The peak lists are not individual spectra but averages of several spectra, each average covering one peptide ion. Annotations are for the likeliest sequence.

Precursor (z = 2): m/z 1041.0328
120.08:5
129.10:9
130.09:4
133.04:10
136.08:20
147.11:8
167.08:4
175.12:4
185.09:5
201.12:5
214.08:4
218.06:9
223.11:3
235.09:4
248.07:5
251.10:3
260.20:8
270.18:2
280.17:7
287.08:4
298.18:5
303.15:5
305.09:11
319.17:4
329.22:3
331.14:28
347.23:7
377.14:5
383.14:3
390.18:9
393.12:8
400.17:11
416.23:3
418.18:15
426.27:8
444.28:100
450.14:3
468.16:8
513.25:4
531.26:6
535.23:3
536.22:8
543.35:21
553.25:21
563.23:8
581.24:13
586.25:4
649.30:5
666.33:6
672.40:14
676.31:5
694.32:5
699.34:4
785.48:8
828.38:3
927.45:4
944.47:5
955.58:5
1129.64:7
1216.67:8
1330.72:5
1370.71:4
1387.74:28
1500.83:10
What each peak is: 147.11: y1; 260.20: y2; 347.23: y3; 444.28: y4; 543.35: y5; 672.40: y6; 785.48: y7; 955.58: y9; 1129.64: y11; 1216.67: y12; 1330.72: y13; 1387.74: y14; 1500.83: y15; 251.10: b2; 468.16: b4; 581.24: b5; 694.32: b6; 129.10: y1-H2O; 130.09: y1-NH3; 329.22: y3-H2O; 426.27: y4-H2O; 1370.71: y14-NH3; 393.12: b3-H2O; 450.14: b4-H2O; 563.23: b5-H2O; 676.31: b6-H2O; 223.11: a2; 383.14: a3; 553.25: a5; 666.33: a6; 167.08: int PS-H2O; 185.09: int PS; 201.12: int SL; 218.06: int C[Carbamidomethyl]G; 248.07: int SC[Carbamidomethyl]; 280.17: int PSL-H2O; 287.08: int SC[Carbamidomethyl]G-H2O; 298.18: int PSL; 305.09: int SC[Carbamidomethyl]G; 331.14: int C[Carbamidomethyl]GL; 418.18: int SC[Carbamidomethyl]GL; 133.04: C(cam) immonium; 136.08: Y immonium
Candidate peptides:
  YSC[Carbamidomethyl]GLIGNSSSGLIEVPSLK	secure, 99%
Modifications: carbamidomethylation on C3
Calculated mass: 2080.0511 Da
Bond coverage: 15 of 19
Order not fixed by the main ion series: Y1-S2, C3-G4, G12-L13

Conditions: Sample origin: Escherichia coli. Fragmentation was done with HCD.